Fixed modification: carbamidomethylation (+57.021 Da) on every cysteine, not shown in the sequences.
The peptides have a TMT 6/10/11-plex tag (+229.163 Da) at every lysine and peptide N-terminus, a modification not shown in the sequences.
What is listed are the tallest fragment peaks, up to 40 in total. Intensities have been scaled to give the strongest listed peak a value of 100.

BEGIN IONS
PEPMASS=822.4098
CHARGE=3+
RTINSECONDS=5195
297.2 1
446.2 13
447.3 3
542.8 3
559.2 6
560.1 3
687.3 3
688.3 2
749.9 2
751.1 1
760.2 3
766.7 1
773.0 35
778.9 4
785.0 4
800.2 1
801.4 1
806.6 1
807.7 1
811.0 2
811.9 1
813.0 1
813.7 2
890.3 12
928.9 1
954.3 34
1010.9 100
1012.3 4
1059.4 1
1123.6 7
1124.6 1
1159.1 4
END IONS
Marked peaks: y4 = 446.2, y4 isotope = 447.3, b7^2+ = 542.8, y5 = 559.2, y5 isotope = 560.1, y6 = 687.3, y6 isotope = 688.3, b11^2+ = 760.2, b13^2+ = 890.3, b14^2+ = 954.3, b15^2+ = 1010.9
Suggested sequence: EQQHFGQPSSYFLQLPQAM
Confidence: 90%
Matched intensity: 70%
Bonds covered: 5 of 18
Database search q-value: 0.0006
Protein: Kynurenine--oxoglutarate transaminase 1 (Kyat1, Q8BTY1)
Position in protein: 295-313
Measured neutral mass: 2464.208 Da
Termini: one end was not made by the enzyme
Stretches of unproven order: E1-Q7, P8-Y11, F12-L13, P16-M19

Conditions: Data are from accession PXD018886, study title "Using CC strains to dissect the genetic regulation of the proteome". Sample: Mus musculus. Liver proteomes from male and female mice of 58 Collaborative Cross inbred strains were profiled to study genetic and sex regulation of protein abundance and map protein QTLs. Samples were multiplexed in twelve TMT11plex sets with a pooled reference channel, each fractionated before LC-MS/MS. Conditions of this sample: material: liver; strain: Collaborative Cross inbred strains (mixed); mixed: 10 Collaborative Cross mice of both sexes plus pooled reference channel. The protein sample was treated with trypsin for digestion. Spectra were acquired by CID fragmentation; the instrument was Orbitrap Fusion Lumos. Expect fragment mass errors of up to 0.5 m/z.